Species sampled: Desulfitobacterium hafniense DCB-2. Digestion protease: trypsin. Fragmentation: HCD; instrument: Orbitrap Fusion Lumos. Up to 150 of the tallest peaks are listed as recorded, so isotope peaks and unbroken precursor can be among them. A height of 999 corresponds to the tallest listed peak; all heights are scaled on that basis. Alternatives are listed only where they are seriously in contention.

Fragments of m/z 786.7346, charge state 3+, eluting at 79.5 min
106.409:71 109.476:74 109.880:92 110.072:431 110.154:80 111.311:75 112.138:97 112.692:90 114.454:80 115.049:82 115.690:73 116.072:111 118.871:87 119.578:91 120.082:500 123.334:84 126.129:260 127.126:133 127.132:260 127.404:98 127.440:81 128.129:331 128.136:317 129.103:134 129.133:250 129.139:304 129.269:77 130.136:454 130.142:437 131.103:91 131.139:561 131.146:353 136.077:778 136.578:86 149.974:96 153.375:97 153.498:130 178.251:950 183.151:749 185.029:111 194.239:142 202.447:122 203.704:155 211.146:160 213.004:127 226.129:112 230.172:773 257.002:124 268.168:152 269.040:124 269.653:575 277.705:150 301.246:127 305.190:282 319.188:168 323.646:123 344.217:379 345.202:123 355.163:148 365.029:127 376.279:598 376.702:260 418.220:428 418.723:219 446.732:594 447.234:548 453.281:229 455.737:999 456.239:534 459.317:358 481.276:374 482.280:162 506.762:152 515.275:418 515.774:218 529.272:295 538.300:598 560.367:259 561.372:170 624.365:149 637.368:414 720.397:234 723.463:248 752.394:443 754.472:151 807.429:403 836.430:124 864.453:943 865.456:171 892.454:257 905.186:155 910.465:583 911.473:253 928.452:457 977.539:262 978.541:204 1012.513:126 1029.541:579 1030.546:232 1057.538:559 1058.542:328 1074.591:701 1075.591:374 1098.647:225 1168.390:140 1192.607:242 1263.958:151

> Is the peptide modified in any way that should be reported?
Yes. What should be reported: a TMT 6/10/11-plex tag on the N-terminus, carbamidomethylation on C14, oxidation on M16 and a TMT 6/10/11-plex tag on K17.

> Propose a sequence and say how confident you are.
(tmt)-NHGVDTGFYPLGSC(cam)TM(ox)K(tmt), very high

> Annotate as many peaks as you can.
y_1+ at 376.279, y_3+ at 624.365, y_6+ at 928.452, b_1+ at 344.217, b_2+ at 481.276, b_3+ at 538.300, b_3++ at 269.653, b_4+ at 637.368, b_4++ at 319.188, b_5+ at 752.394, b_5++ at 376.702, b_7+ at 910.465, b_7++ at 455.737, b_8+ at 1057.538, b_8++ at 529.272, y_2-CH4SO+ at 459.317, y_3-CH4SO+ at 560.367, y_4-CH4SO+ at 720.397, y_5-CH4SO+ at 807.429, y_6-CH4SO+ at 864.453, y_7-CH4SO+ at 977.539, y_8-CH4SO+ at 1074.591, b_6-H2O++ at 418.220, b_7-H2O+ at 892.454, b_7-H2O++ at 446.732, a_2+ at 453.281, a_8+ at 1029.541, int. PL-CO at 183.151, int. PL at 211.146, int. PLG at 268.168, imm(H) at 110.072, imm(F) at 120.082, imm(Y) at 136.077, cleaved tag at 230.172, reporter ion at 126.129, reporter ion at 127.126, reporter ion at 127.132, reporter ion at 128.129, reporter ion at 128.136, reporter ion at 129.133, reporter ion at 129.139, reporter ion at 130.136, reporter ion at 130.142, reporter ion at 131.139, reporter ion at 131.146, b_6-H2O++ isotope at 418.723, b_7-H2O++ isotope at 447.234, b_7++ isotope at 456.239, b_2+ isotope at 482.280, y_3-CH4SO+ isotope at 561.372, y_6-CH4SO+ isotope at 865.456, b_7+ isotope at 911.473, y_7-CH4SO+ isotope at 978.541, a_8+ isotope at 1030.546, b_8+ isotope at 1058.542, y_8-CH4SO+ isotope at 1075.591

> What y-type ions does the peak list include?
y1, y3 and y6.

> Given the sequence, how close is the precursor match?
With a calculated m/z of 786.7256, the error comes to +11.4 ppm.